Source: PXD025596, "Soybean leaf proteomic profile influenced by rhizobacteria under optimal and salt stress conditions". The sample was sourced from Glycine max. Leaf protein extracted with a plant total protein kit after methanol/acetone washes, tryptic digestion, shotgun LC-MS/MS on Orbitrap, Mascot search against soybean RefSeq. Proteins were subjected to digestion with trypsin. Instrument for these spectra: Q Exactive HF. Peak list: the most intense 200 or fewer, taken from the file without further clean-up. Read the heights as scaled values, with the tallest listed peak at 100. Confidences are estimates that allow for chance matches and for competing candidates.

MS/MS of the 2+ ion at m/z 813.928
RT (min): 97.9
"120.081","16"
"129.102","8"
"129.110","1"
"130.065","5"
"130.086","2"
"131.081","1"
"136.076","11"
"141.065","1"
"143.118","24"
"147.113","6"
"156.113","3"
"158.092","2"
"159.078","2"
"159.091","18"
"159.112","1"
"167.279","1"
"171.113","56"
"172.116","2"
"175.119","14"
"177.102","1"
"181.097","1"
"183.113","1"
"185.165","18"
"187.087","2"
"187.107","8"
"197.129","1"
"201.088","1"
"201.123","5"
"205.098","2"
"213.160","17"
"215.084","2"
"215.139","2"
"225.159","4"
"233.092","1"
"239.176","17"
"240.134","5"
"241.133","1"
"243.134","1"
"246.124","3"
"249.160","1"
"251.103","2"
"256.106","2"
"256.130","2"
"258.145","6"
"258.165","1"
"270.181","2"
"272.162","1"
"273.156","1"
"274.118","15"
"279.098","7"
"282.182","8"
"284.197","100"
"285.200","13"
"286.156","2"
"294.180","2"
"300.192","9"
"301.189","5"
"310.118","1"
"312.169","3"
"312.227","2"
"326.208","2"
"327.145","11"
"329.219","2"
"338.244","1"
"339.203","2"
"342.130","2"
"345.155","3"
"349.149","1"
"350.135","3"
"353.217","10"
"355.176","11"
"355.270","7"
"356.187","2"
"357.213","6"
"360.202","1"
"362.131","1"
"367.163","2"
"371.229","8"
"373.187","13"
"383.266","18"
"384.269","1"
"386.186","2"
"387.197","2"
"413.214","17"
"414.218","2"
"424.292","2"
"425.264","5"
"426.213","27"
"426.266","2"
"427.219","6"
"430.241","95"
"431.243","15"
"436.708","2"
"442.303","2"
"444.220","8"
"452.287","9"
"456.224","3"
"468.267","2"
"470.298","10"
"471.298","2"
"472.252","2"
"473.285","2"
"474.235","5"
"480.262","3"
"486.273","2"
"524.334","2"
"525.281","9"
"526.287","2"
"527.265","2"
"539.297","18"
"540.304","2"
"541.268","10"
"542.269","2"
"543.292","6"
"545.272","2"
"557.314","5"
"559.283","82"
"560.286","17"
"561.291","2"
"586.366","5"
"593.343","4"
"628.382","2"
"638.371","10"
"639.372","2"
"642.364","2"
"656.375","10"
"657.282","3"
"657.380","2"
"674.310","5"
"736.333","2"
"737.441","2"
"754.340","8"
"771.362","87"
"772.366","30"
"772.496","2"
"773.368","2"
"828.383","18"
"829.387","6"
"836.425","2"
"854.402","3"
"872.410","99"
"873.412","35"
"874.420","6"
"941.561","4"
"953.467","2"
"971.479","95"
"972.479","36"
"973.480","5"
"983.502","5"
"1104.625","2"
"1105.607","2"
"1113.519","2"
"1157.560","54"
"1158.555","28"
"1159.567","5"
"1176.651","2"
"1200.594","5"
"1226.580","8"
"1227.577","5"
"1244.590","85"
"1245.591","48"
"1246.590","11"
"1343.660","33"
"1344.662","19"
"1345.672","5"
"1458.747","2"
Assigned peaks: 175.12 y1, 430.24 y4, 559.28 y5, 674.31 y6, 771.36 y7, 386.19 y7++, 872.41 y8, 436.71 y8++, 971.48 y9, 1157.56 y10, 1244.59 y11, 1343.66 y12, 171.11 b2, 284.20 b3, 383.27 b4, 470.30 b5, 656.38 b6, 158.09 y1-NH3, 413.21 y4-NH3, 541.27 y5-H2O, 657.28 y6-NH3, 754.34 y7-NH3, 854.40 y8-H2O, 953.47 y9-H2O, 1226.58 y11-H2O, 452.29 b5-H2O, 638.37 b6-H2O, 737.44 b7-H2O, 143.12 a2, 355.27 a4, 442.30 a5, 628.38 a6, 159.11 internal VS-CO, 183.11 internal VT-H2O, 185.17 internal VI-CO, 187.11 internal VS, 201.12 internal VT, 213.16 internal VI, 246.12 internal SW-CO, 256.11 internal SW-H2O, 256.13 internal PGT, 274.12 internal SW, 282.18 internal IVS-H2O, 286.16 internal WV, 300.19 internal IVS, 312.23 internal VIV, 342.13 internal PDE, 355.18 internal VSW-H2O, 373.19 internal VSW, 472.25 internal VSWV, 474.24 internal SWVT, 486.27 internal IVSW, 159.09 W immonium, 172.12 b2 isotope, 285.20 b3 isotope, 384.27 b4 isotope, 414.22 y4-NH3 isotope, 431.24 y4 isotope, 471.30 b5 isotope, 542.27 y5-H2O isotope, 560.29 y5 isotope, 561.29 y5 2nd isotope, 639.37 b6-H2O isotope, 657.38 b6 isotope, 772.37 y7 isotope, 773.37 y7 2nd isotope, 873.41 y8 isotope, 874.42 y8 2nd isotope, 972.48 y9 isotope, 973.48 y9 2nd isotope, 1158.56 y10 isotope, 1159.57 y10 2nd isotope, 1227.58 y11-H2O isotope, 1245.59 y11 isotope, 1246.59 y11 2nd isotope, 1344.66 y12 isotope, 1345.67 y12 2nd isotope
Shortlist:
  AVIVSWVTPDEPGTR: 99%
Mods: none | Elemental formula: C73H115N19O23 | Matched intensity: 79% | Bonds covered: 11 of 14 | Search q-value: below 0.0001 | Taxon: Glycine max | Order not shown by the fragments: A1-V2, P12-T14